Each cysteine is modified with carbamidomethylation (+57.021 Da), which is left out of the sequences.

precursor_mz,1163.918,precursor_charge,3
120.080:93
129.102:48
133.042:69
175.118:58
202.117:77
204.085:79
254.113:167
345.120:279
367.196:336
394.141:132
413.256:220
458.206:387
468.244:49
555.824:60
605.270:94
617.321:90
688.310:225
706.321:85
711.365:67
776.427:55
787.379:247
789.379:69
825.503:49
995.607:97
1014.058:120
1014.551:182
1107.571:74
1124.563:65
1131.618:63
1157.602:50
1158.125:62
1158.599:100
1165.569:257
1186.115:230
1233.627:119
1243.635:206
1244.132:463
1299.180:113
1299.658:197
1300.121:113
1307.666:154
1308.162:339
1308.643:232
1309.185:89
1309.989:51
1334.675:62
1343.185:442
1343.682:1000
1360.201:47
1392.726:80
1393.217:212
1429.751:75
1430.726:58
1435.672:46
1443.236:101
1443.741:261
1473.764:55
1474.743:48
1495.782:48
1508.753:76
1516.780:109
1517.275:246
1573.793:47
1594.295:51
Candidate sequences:
#1 [+42.0106]-AACIFTVAQDGTADFQTVQEAIDAVPLGNIRR (confidence 0.90)
Chemical formula: C151H241N43O50S | Share of listed intensity explained: 66%
Identified fragments: immonium F = 120.080; immonium C(cam) = 133.042; y(1) = 175.118; b(3) = 345.120; y(7)²⁺ = 413.256; b(4) = 458.206; y(10)²⁺ = 555.824; b(5) = 605.270; b(6)-H2O = 688.310; b(6) = 706.321; y(14)²⁺ = 776.427; b(7)-H2O = 787.379; y(7) = 825.503; y(9) = 995.607; y(18)²⁺ = 1014.058; y(18)²⁺ iso1 = 1014.551; y(21)²⁺ = 1157.602; y(22)²⁺ = 1186.115; y(23)²⁺ = 1243.635; y(23)²⁺ iso1 = 1244.132; y(24)²⁺ = 1307.666; y(24)²⁺ iso1 = 1308.162; y(25)-NH3²⁺ = 1334.675; y(25)²⁺ = 1343.185; y(25)²⁺ iso1 = 1343.682; y(26)²⁺ = 1392.726; y(26)²⁺ iso1 = 1393.217; y(27)²⁺ = 1443.236; y(27)²⁺ iso1 = 1443.741; y(28)²⁺ = 1516.780; y(28)²⁺ iso1 = 1517.275

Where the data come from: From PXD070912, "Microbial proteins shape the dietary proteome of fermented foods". Recorded for this sample: material: tempeh; extract: SDS lysate, S-Trap tryptic peptides. Digestion: trypsin. MS instrument: Orbitrap Exploris 480 | fragmentation: HCD.